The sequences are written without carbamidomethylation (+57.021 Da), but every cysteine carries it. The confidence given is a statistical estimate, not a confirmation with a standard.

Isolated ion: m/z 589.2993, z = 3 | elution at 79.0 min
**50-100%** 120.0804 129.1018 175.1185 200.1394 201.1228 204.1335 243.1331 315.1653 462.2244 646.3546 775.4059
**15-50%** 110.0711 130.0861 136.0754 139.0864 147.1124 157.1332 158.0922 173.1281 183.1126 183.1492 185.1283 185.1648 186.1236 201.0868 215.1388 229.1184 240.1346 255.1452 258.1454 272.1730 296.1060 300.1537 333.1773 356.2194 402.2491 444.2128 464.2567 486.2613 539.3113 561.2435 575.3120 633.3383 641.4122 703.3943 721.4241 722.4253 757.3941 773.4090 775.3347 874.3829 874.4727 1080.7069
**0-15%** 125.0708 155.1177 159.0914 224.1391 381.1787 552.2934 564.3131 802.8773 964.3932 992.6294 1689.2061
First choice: KLQ(+0.98)DFASTVEALEEGK (confidence 0.90)
Formula: C77H124N18O29
Theoretical neutral mass: 1764.8782 Da
Error: -1.2 ppm
Intensity explained: 35%
Species: Homo sapiens
Measured neutral mass: 1764.876 Da
Residues whose order the peaks leave open: K1-D4, A6-T8, V9-E10
Annotation:
120.0804 Imm-F
129.1018 y1-H2O
130.0861 y1-NH3
147.1124 y1
186.1236 y2-H2O
204.1335 y2
315.1653 y3-H2O
333.1773 y3
444.2128 y4-H2O
462.2244 y4
486.2613 b4
575.3120 y5
633.3383 b5
646.3546 y6
874.4727 y8

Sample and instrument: The sample material stems from Homo sapiens. Sample conditions: clinical group: histologically normal; time: adult; material: gallbladder; extract: SDS-PAGE gel protein fractionation; method: gel fractionation, LTQ Orbitrap Elite; fraction: 05. Digestion protease: trypsin. Method used for fragmentation: HCD.